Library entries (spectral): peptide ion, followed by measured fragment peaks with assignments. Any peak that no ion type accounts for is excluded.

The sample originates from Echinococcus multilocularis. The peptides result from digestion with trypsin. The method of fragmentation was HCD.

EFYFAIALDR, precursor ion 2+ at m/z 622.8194
968.520	27 y8+;
805.456	43 y7+;
658.390	53 y6+;
587.351	37 y5+;
569.239	7 b4-H2O+;
474.268	38 y4+;
457.237	6 y4-NH3+;
422.170	17 b3-H2O+;
403.232	13 y3+;
386.203	4 y3-NH3+;
382.175	6 YFA internal;
311.139	11 FY internal;
290.147	5 y2+;
283.144	19 FY-CO internal;
277.118	27 b2+;
273.119	7 y2-NH3+;
259.108	10 b2-H2O+;
256.166	11 AIA internal;
249.124	60 a2+;
229.118	45 LD internal;
219.112	5 FA internal;
201.123	67 LD-CO internal;
185.129	21 AI internal;
175.119	51 y1+;
157.134	17 AI-CO internal;
136.076	94 immonium Y;
120.081	71 immonium F;
102.055	11 a1+;
86.097	100 immonium L/I
P(correct): 99%

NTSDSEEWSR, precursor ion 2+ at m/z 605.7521
995.403	100 y8+;
977.396	9 y8-H2O+;
908.373	56 y7+;
890.368	7 y7-H2O+;
793.346	89 y6+;
775.337	9 y6-H2O+;
706.315	25 y5+;
577.273	44 y4+;
448.229	41 y3+;
431.206	7 y3-NH3+;
286.103	8 b3-NH3+;
262.150	28 y2+;
216.098	65 b2+;
199.071	23 b2-NH3+;
198.087	15 b2-H2O+;
189.087	11 TS internal;
188.103	77 a2+;
175.119	36 y1+;
171.076	66 TS-H2O internal;
161.092	9 TS-CO internal;
159.092	7 immonium W;
102.055	9 immonium E;
88.040	18 immonium D;
87.056	18 a1+;
84.045	17 immonium E-H2O
P(correct): 99%

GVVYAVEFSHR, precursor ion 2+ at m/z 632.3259
1107.557	11 y9+;
1008.491	58 y8+;
845.426	72 y7+;
774.390	62 y6+;
675.323	41 y5+;
546.280	34 y4+;
504.749	7 y8++;
399.210	10 y3+;
387.700	7 y6++;
334.176	10 VYA internal;
312.176	7 y2+;
263.139	26 VY internal;
256.165	46 b3+;
235.144	36 VY-CO internal;
235.107	16 YA internal;
229.118	19 VE internal;
207.113	13 YA-CO internal;
201.124	23 VE-CO internal;
175.119	56 y1+;
171.113	8 AV internal;
157.097	48 b2+;
143.118	9 AV-CO internal;
136.076	64 immonium Y;
129.103	100 a2+;
120.081	25 immonium F;
110.072	24 immonium H;
102.056	20 immonium E
P(correct): 99%

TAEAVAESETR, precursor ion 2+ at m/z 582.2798
991.466	26 y9+;
973.457	4 y9-H2O+;
862.425	40 y8+;
791.387	49 y7+;
692.319	100 y6+;
674.314	3 y6-H2O+;
621.283	33 y5+;
603.275	4 y5-H2O+;
492.240	31 y4+;
475.216	3 y4-NH3+;
472.244	3 b5+;
444.245	3 a5+;
405.212	4 y3+;
373.171	28 b4+;
355.159	10 b4-H2O+;
302.134	33 b3+;
300.154	4 EAV internal;
284.124	9 b3-H2O+;
282.143	7 EAV-H2O internal;
276.166	28 y2+;
272.125	10 AEA internal;
259.140	5 y2-NH3+;
201.087	30 AE internal;
183.076	5 AE-H2O internal;
175.119	22 y1+;
173.092	91 b2+;
171.113	5 AV internal;
158.093	4 y1-NH3+;
155.081	14 b2-H2O+;
145.097	84 a2+;
143.118	6 AV-CO internal;
112.087	4 immonium R-NH3;
102.055	17 immonium E;
84.045	12 immonium E-H2O
P(correct): 99%